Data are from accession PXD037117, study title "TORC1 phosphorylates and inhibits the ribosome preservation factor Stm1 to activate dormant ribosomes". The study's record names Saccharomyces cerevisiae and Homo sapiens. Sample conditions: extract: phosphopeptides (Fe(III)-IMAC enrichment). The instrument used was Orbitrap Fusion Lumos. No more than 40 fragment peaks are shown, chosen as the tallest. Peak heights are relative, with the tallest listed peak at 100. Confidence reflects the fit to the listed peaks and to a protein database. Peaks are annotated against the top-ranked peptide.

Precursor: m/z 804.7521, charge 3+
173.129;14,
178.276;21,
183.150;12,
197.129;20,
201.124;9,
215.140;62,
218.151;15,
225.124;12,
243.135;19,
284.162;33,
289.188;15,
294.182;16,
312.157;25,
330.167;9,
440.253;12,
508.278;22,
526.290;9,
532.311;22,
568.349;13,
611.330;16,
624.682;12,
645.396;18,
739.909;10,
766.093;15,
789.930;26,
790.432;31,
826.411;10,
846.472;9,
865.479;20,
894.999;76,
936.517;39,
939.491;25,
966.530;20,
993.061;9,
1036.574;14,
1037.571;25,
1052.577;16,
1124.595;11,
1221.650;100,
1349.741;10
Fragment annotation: 1221.650 -> y13 | 894.999 -> y19^2 | 215.140 -> a2 | 936.517 -> y20-98^2 | 790.432 -> y17^2 13C | 789.930 -> y17^2 | 1037.571 -> y11 | 312.157 -> b3-18 | 532.311 -> y6 | 865.479 -> y9 | 966.530 -> y10 | 243.135 -> b2 | 645.396 -> y7 | 611.330 -> y13^2 | 289.188 -> y3 | 218.151 -> y2 | 1036.574 -> y22-98^2 | 568.349 -> internal-PITGAK | 440.253 -> internal-PITGA | 225.124 -> b2-18 | 1124.595 -> y12 | 1349.741 -> y14 | 330.167 -> b3 | 846.472 -> y18^2 | 526.290 -> b5-98 | 993.061 -> y21-98^2 | 201.124 -> y2-17
Best candidate: ELSLT[Phospho]PITGAKPSATGYLGSVAAK
Confidence: 99%
Mods: phosphorylation on T5; Chemical formula: C104H175N26O37P; Mass error: -0.2 ppm; Explained intensity: 74%; Neutral mass: 2411.234 Da